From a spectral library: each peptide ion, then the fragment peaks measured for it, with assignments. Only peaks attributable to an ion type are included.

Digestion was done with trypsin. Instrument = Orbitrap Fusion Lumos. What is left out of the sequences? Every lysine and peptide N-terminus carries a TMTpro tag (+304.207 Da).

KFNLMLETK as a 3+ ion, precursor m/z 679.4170
305.215 29 whole tag
369.261 20 b1++
442.796 11 b2++
451.320 45 y1
499.817 78 b3++
552.367 65 y2
556.359 88 b4++
621.880 100 b5++
673.742 14 p-NH3+++
681.409 56 y3
737.517 9 b1
742.943 43 b7++
793.469 14 b8++
794.494 58 y4
925.534 37 y5
1038.618 18 y6
1111.710 15 b4
1152.665 17 y7
1242.745 14 b5
1299.735 20 y8
1355.833 8 b6
1484.889 13 b7
Certainty: secure

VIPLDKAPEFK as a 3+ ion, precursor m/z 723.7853
305.214 30 whole tag
376.287 22 a1
404.282 100 b1
451.319 81 y1
489.371 6 a2
517.366 85 b2
598.389 20 y2
637.913 17 b6++
664.416 19 y6++
673.438 22 b7++
758.474 7 int(PLDK)
824.483 79 y4
826.995 39 y9++
827.498 46 y9++ 13C
829.513 16 int(PLDKA)
842.530 24 b5
883.537 15 y10++
1327.820 3 y6
1328.823 3 y6 13C
1345.877 3 b7
1652.995 4 y9
1653.992 8 y9 13C
Certainty: secure

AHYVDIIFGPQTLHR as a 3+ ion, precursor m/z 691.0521
136.076 9 immonium Y
257.160 8 b2++
305.214 8 whole tag
338.691 11 b3++
376.213 6 y6++
376.251 4 b1
388.223 8 b4++
445.738 100 b5++
502.279 9 b6++
513.310 25 b2
751.421 8 y6
808.437 17 y7
890.470 4 b5
955.509 20 y8
1068.593 6 y9
1181.678 4 y10
1182.675 4 y10 13C
Certainty: secure

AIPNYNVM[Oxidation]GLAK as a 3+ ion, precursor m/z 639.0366
136.076 21 immonium Y
205.064 6 int(M[Oxidation]G)
212.103 7 int(PN)
214.119 1 int(NV)
247.111 3 int(VM[Oxidation])
278.113 7 int(NY)
304.132 4 int(VM[Oxidation]G)
305.213 4 whole tag
318.148 5 int(M[Oxidation]GL)
348.256 2 a1
375.166 4 int(PNY)
376.251 25 b1
451.320 35 y1
461.341 7 a2
489.210 11 int(PNYN)
489.335 100 b2
522.357 62 y2
588.277 2 int(PNYNV)
635.442 9 y3
672.440 2 a4
692.463 35 y4
700.431 55 b4
775.499 14 y5-CH4SO
835.496 4 a5
839.497 10 y5
863.494 13 b5
874.565 4 y6-CH4SO
938.563 2 y6
949.542 2 a6
960.514 3 b6-NH3
977.537 17 b6
1048.610 2 a7
1076.606 4 b7
Certainty: secure

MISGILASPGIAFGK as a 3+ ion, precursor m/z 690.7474
120.081 52 immonium F
242.113 8 int(SPG)
268.165 11 int(PGI)
305.214 19 whole tag
332.196 6 int(IAF)
339.203 12 int(PGIA)
436.255 12 b1
451.319 100 y1
497.307 12 y7++
508.341 70 y2
549.339 10 b2
624.368 24 y10-NH3++
655.410 57 y3
693.393 51 b4
726.447 47 y4
806.476 75 b5
839.526 6 y5
896.557 5 y6
919.563 27 b6
962.607 9 a7
990.599 26 b7
993.606 10 y7
1059.618 11 b8-H2O
1077.631 19 b8
Certainty: secure